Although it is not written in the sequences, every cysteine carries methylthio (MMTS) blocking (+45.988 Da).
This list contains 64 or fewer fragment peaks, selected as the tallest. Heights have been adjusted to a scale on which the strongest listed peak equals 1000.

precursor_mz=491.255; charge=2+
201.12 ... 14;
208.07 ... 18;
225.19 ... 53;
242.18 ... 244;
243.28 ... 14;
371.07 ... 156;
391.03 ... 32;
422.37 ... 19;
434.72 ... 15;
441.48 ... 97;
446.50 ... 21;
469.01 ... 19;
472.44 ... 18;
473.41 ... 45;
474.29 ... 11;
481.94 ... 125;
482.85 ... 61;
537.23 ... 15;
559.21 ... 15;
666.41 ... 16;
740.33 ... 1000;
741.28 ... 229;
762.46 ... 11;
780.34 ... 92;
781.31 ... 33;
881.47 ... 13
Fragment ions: 740.33: y(6) | 371.07: y(6)++ | 242.18: b(2) | 225.19: b(2)-NH3 | 481.94: p-H2O++ | 741.28: y(6) isotope
Suggested sequence: IQPEQNPR
Confidence: 40%
Neutral mass: 980.495 Da

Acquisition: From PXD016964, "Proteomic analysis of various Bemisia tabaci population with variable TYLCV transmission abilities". Source species: Bemisia tabaci. Experimental condition: material: whole adult insects; medium: cotton seedlings. Digestion protease: trypsin. Instrument for these spectra: LTQ Orbitrap Velos. Fragment tolerance: 0.5 m/z.